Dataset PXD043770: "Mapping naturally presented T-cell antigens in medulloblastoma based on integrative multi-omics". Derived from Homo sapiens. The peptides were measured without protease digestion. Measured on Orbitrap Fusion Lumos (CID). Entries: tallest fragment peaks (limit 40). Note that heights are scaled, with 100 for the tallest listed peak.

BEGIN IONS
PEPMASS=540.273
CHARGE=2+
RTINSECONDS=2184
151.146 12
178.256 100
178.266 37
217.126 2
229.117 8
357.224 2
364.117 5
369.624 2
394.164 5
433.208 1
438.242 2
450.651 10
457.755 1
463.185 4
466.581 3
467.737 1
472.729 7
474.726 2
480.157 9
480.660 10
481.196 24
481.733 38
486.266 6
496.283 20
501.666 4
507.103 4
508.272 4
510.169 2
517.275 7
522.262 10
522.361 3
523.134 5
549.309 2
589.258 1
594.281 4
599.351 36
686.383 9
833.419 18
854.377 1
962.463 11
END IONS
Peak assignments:
394.164,y3 +M(ox)EV
481.196,y4 +S
594.281,y5 +I
357.224,b3 +RIS
486.266,b4 +E
599.351,b5 +I
686.383,b6 +S
833.419,b7 +M(ox)
962.463,b8 +E
481.733,b8^2
229.117,y2-18
463.185,y4-18
472.729,b8-18^2
508.272,parent-64^2
364.117,int. SM(ox)E
Candidate: RISEISM(ox)EV
Posterior probability: 99%
PTMs: oxidation on M7 | Monoisotopic mass: 1078.5329 Da | Share of listed intensity explained: 41% | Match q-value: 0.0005 | Taxon: Homo sapiens | Neutral mass: 1078.531 Da